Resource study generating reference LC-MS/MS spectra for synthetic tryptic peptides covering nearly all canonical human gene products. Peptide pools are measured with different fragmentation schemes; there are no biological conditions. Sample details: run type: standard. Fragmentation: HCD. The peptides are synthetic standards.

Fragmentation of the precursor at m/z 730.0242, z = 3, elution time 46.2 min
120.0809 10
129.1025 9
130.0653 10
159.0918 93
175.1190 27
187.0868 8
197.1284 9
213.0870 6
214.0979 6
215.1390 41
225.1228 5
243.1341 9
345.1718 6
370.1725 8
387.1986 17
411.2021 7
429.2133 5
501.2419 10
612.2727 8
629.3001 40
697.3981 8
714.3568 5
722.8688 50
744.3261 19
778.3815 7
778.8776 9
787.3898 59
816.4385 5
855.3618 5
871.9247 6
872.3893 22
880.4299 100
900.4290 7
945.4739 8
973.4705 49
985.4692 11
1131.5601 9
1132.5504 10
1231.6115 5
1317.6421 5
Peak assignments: 175.1190: y1, 387.1986: y3, 501.2419: y4, 629.3001: y5, 872.3893: y7, 985.4692: y8, 1231.6115: y10, 787.3898: y13²⁺, 880.4299: y14²⁺, 973.4705: y15²⁺, 243.1341: b2, 429.2133: b3, 722.8688: b11²⁺, 370.1725: y3-NH3, 612.2727: y5-NH3, 855.3618: y7-NH3, 778.3815: y13-H2O²⁺, 778.8776: y13-NH3²⁺, 871.9247: y14-NH3²⁺, 225.1228: b2-H2O, 411.2021: b3-H2O, 714.3568: b11-NH3²⁺, 215.1390: a2, 213.0870: int(PD), 120.0809: immonium F, 159.0918: immonium W
Assignment: ELWWEGRVFLQDQNPDR (0.99)
Modifications: none
Theoretical neutral mass: 2187.0498 Da
Matched intensity: 84%
Observed mass: 2187.051 Da
Order taken from the database: E1-L2, E5-R7, V8-F9, P15-D16